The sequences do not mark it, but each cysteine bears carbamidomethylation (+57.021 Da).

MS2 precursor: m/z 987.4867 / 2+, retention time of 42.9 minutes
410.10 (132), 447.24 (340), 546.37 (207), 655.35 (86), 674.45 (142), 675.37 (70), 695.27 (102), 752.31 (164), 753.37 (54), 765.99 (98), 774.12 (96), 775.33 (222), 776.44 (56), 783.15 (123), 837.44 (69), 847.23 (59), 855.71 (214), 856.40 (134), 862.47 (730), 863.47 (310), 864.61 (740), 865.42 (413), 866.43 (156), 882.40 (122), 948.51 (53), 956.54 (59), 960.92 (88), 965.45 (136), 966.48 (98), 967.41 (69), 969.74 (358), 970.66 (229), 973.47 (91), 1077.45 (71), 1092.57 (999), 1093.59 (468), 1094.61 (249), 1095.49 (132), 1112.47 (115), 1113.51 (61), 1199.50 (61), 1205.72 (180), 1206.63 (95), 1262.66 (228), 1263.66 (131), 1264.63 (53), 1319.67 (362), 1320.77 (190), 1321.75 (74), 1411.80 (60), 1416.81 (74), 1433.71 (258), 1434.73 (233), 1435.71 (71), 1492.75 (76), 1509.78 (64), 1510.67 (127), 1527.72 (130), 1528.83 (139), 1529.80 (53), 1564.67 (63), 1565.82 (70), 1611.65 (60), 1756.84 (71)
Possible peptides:
1. VFYMNGGLTESTQVTQAK (prob. 99%)
Mods: none
Molecular formula: C86H136N22O29S
Monoisotopic mass: 1972.9564 Da
Matched intensity: 73%
Backbone bonds with an ion: 13 of 17
Order not shown by the fragments: V1-F2, T9-E10, T15-Q16, A17-K18
Ions assigned:
410.10 132 b3+
447.24 340 y4+
546.37 207 y5+
655.35 86 b5+
674.45 142 y6+
675.37 70 y6+ isotope
695.27 102 b6-NH3+
752.31 164 b7-NH3+
753.37 54 b7-NH3+ isotope
765.99 98 ?
774.12 96 y15-H2O++
775.33 222 y7+
776.44 56 y7+ isotope
783.15 123 y15++
837.44 69 ?
847.23 59 ?
855.71 214 ?
856.40 134 ?
862.47 730 y8+
863.47 310 y8+ isotope
864.61 740 y16++
865.42 413 ?
866.43 156 ?
882.40 122 b8+
948.51 53 ?
956.54 59 ?
960.92 88 ?
965.45 136 b9-H2O+
966.48 98 ?
967.41 69 ?
969.74 358 ?
970.66 229 ?
973.47 91 y9-H2O+
1077.45 71 ?
1092.57 999 y10+
1093.59 468 y10+ isotope
1094.61 249 ?
1095.49 132 ?
1112.47 115 b10+
1113.51 61 b10+ isotope
1199.50 61 b11+
1205.72 180 y11+
1206.63 95 y11+ isotope
1262.66 228 y12+
1263.66 131 y12+ isotope
1264.63 53 ?
1319.67 362 y13+
1320.77 190 y13+ isotope
1321.75 74 ?
1411.80 60 ?
1416.81 74 y14-NH3+
1433.71 258 y14+
1434.73 233 y14+ isotope
1435.71 71 ?
1492.75 76 ?
1509.78 64 b14-H2O+
1510.67 127 b14-NH3+
1527.72 130 b14+
1528.83 139 b14+ isotope
1529.80 53 ?
1564.67 63 y15+
1565.82 70 y15+ isotope
1611.65 60 b15-NH3+
1756.84 71 b16+

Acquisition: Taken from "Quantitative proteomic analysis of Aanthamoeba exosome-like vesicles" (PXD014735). The biological source of the sample is Acanthamoeba castellanii. Digestion of the proteins employed trypsin. Acquisition details: instrument LTQ Orbitrap, fragmentation CID. Fragments were measured at unit resolution, so match them within 0.5 m/z.